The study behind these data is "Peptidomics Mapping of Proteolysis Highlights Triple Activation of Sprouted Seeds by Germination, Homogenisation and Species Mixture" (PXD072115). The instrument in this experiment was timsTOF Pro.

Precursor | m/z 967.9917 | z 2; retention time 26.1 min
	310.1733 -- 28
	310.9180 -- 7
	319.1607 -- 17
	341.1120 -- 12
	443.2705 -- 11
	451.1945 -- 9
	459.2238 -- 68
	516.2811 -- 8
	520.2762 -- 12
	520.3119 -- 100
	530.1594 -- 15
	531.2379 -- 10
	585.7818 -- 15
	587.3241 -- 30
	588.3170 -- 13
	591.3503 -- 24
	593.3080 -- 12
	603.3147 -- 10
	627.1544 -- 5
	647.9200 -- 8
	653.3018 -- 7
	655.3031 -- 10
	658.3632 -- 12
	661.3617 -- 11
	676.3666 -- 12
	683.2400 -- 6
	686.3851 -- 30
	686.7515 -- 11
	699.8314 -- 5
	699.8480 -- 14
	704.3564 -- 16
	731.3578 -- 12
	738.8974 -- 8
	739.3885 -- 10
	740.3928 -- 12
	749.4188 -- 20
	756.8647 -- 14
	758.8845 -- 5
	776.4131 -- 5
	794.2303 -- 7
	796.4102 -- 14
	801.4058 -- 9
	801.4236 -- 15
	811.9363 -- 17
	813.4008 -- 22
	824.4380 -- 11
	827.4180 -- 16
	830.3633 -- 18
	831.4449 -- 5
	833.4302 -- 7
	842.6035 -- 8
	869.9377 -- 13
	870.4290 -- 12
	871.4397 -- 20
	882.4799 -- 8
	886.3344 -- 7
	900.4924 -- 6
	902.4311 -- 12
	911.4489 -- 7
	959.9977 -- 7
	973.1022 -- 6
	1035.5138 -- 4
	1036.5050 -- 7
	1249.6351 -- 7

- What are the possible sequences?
  PVFDKVDVNGDSAAPIYK
Estimated confidence: high, 99%

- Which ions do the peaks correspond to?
  310.1733 [y(2)], 459.2238 [b(4)], 520.3119 [y(4)], 587.3241 [b(5)], 591.3503 [y(5)], 686.3851 [b(6)], 699.8314 [b(14)-NH3++], 738.8974 [y(14)++], 749.4188 [y(7)], 756.8647 [b(15)++], 796.4102 [y(15)++], 801.4058 [b(7)], 813.4008 [b(16)++], 869.9377 [y(16)++], 882.4799 [b(8)-H2O], 900.4924 [b(8)], 1035.5138 [y(10)]